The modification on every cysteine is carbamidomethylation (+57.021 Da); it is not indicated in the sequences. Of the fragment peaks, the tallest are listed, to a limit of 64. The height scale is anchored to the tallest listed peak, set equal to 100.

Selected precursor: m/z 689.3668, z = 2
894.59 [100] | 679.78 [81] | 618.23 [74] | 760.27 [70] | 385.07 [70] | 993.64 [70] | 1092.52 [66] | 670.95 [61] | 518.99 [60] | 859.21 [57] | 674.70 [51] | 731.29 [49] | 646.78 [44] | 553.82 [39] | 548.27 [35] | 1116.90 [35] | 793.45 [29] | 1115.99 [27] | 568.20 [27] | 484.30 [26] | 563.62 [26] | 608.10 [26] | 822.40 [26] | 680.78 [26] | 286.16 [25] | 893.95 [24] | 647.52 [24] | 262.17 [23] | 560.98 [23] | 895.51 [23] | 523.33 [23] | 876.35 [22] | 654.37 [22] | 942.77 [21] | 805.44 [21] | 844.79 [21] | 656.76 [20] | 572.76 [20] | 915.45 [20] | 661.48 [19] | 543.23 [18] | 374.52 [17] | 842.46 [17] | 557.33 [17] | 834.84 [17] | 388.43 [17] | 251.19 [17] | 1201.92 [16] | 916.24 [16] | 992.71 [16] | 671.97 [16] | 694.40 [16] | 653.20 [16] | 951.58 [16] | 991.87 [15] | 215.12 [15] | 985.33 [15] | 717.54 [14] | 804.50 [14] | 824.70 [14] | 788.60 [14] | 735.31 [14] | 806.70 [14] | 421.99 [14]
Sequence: VDAVVYLVDAADK - very high, 99%
Modifications: none | Formula: C62H100N14O21 | Monoisotopic mass: 1376.7187 Da | Precursor error: +0.2 ppm | Share of listed intensity explained: 40% | Bonds covered: 8 of 12 | Species: Oryza sativa | Measured neutral mass: 1376.719 Da | Order taken from the database: V1-D2, D9-A11, D12-K13
Fragment matches: 262.17 -> y2; 518.99 -> y5; 618.23 -> y6; 731.29 -> y7; 894.59 -> y8; 993.64 -> y9; 1092.52 -> y10; 215.12 -> b2; 286.16 -> b3; 385.07 -> b4; 484.30 -> b5; 760.27 -> b7; 859.21 -> b8; 876.35 -> y8-H2O; 895.51 -> y8 M+1

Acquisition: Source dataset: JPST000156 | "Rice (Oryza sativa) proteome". Sample origin: Oryza sativa. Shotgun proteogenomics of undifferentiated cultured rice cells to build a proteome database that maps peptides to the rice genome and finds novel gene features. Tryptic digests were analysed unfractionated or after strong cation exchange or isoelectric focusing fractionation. The proteins underwent trypsin digestion. Spectrometer: LTQ Orbitrap. Fragment tolerance: 0.5 m/z.